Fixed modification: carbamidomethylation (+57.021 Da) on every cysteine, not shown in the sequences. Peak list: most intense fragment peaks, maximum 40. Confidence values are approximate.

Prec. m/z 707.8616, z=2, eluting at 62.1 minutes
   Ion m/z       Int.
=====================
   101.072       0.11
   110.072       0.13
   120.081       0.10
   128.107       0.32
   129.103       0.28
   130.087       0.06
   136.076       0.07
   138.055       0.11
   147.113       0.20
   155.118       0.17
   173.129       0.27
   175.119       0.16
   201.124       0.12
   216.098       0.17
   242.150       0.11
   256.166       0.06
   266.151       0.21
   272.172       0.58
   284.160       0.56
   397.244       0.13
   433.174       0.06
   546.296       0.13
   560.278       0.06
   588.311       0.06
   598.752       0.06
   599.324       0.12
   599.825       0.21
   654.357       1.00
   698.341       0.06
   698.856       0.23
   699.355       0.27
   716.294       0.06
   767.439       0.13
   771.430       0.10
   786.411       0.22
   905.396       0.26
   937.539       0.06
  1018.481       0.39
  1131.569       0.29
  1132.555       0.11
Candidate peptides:
* [Acetyl]-LQLLEDDKENR | firm, 99%
Modified residues: acetylation on the N-terminus | Monoisotopic mass: 1413.7100 Da | Precursor error: -0.9 ppm | Intensity explained: 40% | Source protein: Poly [ADP-ribose] polymerase 1 (PARP1, P09874) | Location: 572-582 | Protein's organism: Homo sapiens | Precursor neutral mass: 1413.709 Da
Ions assigned: b2 = 284.160 | y8 = 1018.481 | a1 = 128.107 | y9 = 1131.569 | precursor-NH3^2 = 699.355 | y7 = 905.396 | precursor-H2O^2 = 698.856 | b2-H2O = 266.151 | y1 = 175.119 | y4 = 546.296 | b3 = 397.244 | Imm-Q = 101.072 | a2 = 256.166

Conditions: Source organism: Homo sapiens. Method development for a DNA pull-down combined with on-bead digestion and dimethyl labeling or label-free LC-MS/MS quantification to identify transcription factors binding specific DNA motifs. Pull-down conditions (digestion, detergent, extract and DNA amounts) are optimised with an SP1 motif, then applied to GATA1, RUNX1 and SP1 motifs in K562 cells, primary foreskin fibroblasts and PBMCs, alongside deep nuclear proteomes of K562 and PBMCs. Sample conditions: method: label-free. Protease: trypsin. These are HCD spectra.